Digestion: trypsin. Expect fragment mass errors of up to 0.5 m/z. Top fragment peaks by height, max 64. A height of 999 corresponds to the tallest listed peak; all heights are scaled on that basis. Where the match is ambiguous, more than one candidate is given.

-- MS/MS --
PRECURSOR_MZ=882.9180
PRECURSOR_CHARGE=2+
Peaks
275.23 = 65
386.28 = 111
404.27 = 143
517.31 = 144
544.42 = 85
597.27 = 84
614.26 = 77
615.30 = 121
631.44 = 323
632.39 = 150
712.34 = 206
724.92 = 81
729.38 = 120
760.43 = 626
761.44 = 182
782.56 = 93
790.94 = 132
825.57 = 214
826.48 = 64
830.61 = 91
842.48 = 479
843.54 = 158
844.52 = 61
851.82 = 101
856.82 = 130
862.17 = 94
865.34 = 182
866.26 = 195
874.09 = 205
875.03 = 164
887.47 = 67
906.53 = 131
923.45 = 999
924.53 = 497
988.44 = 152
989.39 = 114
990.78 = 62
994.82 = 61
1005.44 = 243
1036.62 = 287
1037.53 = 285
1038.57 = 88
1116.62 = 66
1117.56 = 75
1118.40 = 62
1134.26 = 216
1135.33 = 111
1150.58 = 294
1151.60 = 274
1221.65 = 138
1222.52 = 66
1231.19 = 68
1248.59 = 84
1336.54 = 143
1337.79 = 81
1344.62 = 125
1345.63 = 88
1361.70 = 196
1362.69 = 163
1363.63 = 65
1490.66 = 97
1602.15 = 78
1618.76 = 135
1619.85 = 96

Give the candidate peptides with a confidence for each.
AIDEDANLYENLEQK - near certain, 99%

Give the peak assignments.
y2: 275.23
y3-18: 386.28
y3: 404.27
y4: 517.31
b6-18: 597.27
y5-17: 614.26
b6: 615.30
y5: 631.44
y5+i: 632.39
b7-17: 712.34
b7: 729.38
y6: 760.43
y6+i: 761.44
y13(2+): 790.94
b8: 842.48
b8+i: 843.54
prec-18(2+): 874.09
y7-17: 906.53
y7: 923.45
y7+i: 924.53
b9-17: 988.44
b9-17+i: 989.39
b9: 1005.44
y8: 1036.62
b10-18: 1116.62
b10-17: 1117.56
b10-17+i: 1118.40
y9: 1150.58
y10: 1221.65
y10+i: 1222.52
b11: 1248.59
y11: 1336.54
b12-17: 1344.62
b12-17+i: 1345.63
b12: 1361.70
b12+i: 1362.69
b13: 1490.66
b14: 1618.76
b14+i: 1619.85